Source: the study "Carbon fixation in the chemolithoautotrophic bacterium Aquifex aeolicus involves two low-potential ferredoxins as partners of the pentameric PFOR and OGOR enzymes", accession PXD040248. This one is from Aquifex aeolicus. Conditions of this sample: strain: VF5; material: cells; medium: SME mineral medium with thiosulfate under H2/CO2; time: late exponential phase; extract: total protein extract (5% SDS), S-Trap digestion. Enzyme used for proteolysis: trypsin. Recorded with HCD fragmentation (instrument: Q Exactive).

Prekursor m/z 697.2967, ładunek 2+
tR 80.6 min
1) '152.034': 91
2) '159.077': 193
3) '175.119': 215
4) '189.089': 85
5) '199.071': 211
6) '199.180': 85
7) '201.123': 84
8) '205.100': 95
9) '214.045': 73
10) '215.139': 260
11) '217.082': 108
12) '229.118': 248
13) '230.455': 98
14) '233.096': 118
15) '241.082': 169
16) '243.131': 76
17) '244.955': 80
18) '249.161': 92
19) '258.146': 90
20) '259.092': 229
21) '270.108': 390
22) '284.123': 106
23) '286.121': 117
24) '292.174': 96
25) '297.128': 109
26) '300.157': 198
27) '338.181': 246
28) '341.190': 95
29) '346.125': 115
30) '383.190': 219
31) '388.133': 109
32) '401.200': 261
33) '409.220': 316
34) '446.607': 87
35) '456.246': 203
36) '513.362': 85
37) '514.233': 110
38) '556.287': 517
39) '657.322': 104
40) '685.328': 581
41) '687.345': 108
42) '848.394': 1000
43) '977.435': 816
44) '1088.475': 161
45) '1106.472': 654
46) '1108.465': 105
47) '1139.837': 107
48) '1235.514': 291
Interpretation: ASEEEYEFAYR (secure)
Molecular formula: C62H84N14O23
Error: -3.2 ppm
Explained intensity: 64%
Bond coverage: 9 of 10
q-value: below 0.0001
Protein: TIGR00725 family protein (aq_134, O66531)
Location: 12-22
Observed mass: 1392.579 Da
Identified fragments:
m/z 175.119: y(1)
m/z 338.181: y(2)
m/z 409.220: y(3)
m/z 556.287: y(4)
m/z 685.328: y(5)
m/z 848.394: y(6)
m/z 977.435: y(7)
m/z 1106.472: y(8)
m/z 1235.514: y(9)
m/z 159.077: b(2)
m/z 1088.475: y(8)-H2O
m/z 270.108: b(3)-H2O
m/z 189.089: SE-CO internal
m/z 199.071: SE-H2O internal
m/z 217.082: SE internal
m/z 241.082: EE-H2O internal
m/z 259.092: EE internal
m/z 346.125: SEE internal
m/z 388.133: EEE internal